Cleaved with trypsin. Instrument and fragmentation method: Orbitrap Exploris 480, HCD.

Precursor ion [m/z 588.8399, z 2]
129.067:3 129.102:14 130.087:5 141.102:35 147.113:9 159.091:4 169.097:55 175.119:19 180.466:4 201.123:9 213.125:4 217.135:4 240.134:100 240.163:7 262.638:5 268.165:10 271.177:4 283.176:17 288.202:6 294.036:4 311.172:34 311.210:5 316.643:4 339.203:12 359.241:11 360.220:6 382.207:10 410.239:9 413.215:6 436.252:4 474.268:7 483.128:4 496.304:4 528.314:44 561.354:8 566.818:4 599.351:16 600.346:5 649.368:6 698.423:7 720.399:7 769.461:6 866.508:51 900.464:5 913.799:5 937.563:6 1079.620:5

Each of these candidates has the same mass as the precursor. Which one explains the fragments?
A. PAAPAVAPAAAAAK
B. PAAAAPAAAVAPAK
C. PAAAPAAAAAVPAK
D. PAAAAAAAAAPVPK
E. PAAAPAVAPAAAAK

Option E: PAAAPAVAPAAAAK.

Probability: 99%
Assignments:
ion	m/z
y1-H2O	129.102
y1-NH3	130.087
a2	141.102
y1	147.113
b2	169.097
y2-NH3	201.123
b3	240.134
int PAV	268.165
y3-H2O	271.177
a4	283.176
b4	311.172
int APAV	339.203
y4	360.220
int PAAAA	382.207
int PAVAP	436.252
y6	528.314
y7	599.351
b8	649.368
y8	698.423
y9	769.461
y10	866.508
y13	1079.620